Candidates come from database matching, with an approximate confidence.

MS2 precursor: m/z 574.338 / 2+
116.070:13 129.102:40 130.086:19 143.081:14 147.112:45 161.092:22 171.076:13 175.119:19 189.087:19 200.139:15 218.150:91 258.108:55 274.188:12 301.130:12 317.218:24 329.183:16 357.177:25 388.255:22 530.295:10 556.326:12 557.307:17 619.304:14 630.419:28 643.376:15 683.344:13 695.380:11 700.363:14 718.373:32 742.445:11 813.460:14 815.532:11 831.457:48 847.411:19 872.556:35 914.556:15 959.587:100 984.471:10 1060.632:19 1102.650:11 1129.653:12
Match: STSGK(+57.02)TVLVAK, 90%
Chemical formula: C49H90N14O17 | Explained intensity: 68% | Neutral mass: 1146.661 Da | Residues whose order the peaks leave open: none
Peak assignments: 959.587: y(9) | 218.150: y(2) | 258.108: b(3)-H2O | 831.457: b(8) | 147.112: y(1) | 129.102: y(1)-H2O | 872.556: y(8) | 718.373: b(7) | 630.419: y(6) | 317.218: y(3) | 161.092: a(2) | 189.087: b(2) | 130.086: y(1)-NH3 | 1060.632: y(10) | 200.139: y(2)-H2O | 700.363: b(7)-H2O | 619.304: b(6) | 171.076: b(2)-H2O | 815.532: y(7)

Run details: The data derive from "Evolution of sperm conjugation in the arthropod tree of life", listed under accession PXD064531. Sample conditions: organism: Cuerna striata; material: spermatostyles (pooled from several males); extract: SDS-PAGE gel slice, in-gel tryptic digest; fraction: gel slice 3. Protease used: trypsin. What were the spectra measured on? Orbitrap Fusion Lumos.